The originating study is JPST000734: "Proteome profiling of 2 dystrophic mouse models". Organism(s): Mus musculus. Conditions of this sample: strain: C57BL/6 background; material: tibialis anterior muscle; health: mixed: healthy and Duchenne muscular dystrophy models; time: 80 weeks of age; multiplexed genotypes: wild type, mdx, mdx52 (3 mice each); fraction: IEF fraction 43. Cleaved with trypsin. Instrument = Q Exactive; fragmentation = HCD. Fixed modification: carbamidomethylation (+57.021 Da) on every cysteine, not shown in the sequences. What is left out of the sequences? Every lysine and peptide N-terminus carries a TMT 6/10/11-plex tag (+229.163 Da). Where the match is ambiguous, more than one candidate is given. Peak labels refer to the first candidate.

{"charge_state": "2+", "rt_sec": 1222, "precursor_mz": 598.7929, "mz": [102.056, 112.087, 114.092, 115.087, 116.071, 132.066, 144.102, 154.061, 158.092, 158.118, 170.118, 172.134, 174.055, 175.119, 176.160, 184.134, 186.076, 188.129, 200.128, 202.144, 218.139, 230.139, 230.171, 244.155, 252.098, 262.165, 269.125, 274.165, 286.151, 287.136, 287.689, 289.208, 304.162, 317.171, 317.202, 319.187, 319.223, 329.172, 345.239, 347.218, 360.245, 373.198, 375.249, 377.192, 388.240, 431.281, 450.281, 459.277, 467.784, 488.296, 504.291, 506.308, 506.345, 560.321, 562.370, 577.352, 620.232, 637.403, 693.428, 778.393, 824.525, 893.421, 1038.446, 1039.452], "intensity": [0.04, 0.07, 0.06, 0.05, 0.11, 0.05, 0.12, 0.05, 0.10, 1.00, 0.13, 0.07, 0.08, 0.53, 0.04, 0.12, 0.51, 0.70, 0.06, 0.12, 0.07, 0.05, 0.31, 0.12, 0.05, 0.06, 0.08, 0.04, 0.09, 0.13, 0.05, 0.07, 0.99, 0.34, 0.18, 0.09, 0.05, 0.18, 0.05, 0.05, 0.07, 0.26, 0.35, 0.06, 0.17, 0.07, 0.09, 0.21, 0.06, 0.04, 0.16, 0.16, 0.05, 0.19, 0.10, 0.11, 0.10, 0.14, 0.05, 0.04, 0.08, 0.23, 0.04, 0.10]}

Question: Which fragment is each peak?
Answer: 175.119 -> y1 +R, 304.162 -> y2 +E, 317.202 -> b1 +S, 388.240 -> b2 +A, 459.277 -> b3 +A, 560.321 -> b4 +T, 778.393 -> b5 +W(+31.99), 893.421 -> b6 +D, 158.092 -> y1-NH3, 286.151 -> y2-H2O, 287.136 -> y2-NH3, 620.232 -> y4-NH3, 289.208 -> a1, 360.245 -> a2, 431.281 -> a3, 102.056 -> imm. E, 112.087 -> imm. R-NH3, 230.171 -> intact tag

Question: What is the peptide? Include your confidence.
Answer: SAATW(+31.99)DER
Estimated probability: 0.90

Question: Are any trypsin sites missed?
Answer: None present.